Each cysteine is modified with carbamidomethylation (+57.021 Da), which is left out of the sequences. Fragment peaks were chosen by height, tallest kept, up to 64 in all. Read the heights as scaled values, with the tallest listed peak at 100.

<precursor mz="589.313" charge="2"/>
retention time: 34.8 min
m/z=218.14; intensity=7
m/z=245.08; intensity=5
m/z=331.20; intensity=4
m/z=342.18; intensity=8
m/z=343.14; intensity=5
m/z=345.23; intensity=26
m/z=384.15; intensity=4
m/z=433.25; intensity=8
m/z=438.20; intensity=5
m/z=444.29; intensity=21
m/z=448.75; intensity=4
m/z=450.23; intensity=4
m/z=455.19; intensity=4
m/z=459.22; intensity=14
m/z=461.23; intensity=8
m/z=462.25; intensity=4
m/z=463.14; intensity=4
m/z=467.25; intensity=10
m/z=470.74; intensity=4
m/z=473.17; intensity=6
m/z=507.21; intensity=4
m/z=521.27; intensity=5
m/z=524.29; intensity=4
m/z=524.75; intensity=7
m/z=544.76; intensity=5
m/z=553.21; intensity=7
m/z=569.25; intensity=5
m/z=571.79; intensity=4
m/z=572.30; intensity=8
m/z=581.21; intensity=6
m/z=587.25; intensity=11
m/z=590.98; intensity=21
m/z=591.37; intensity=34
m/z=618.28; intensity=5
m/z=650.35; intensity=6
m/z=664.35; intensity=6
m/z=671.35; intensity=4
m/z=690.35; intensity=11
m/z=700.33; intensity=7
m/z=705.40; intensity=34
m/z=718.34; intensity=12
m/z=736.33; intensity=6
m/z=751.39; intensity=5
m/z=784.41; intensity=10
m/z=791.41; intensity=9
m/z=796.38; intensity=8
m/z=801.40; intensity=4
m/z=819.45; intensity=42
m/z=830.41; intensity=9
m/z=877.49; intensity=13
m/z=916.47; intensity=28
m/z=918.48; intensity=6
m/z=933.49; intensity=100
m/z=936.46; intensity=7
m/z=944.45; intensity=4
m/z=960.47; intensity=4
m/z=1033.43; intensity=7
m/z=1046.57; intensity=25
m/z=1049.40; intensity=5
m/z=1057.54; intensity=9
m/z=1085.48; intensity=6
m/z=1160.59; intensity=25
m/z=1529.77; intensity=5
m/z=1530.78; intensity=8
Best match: MLNNNFVGLR (prob. 0.99)
Elemental formula: C51H84N16O14S
Monoisotopic mass: 1176.6074 Da
Matched intensity: 50%
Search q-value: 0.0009
Specificity: one end was not made by the enzyme
Fragment matches:
933.49 → y(8)
819.45 → y(7)
591.37 → y(5)
705.40 → y(6)
916.47 → y(8)-NH3
345.23 → y(3)
1046.57 → y(9)
444.29 → y(4)
587.25 → b(5)
467.25 → y(8)++
342.18 → internal LNN
569.25 → b(5)-H2O
343.14 → internal NNN

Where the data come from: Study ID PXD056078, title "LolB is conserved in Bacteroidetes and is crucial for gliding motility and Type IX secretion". The origin of the sample is Flavobacterium johnsoniae. Digest: trypsin. The instrument used was timsTOF Pro.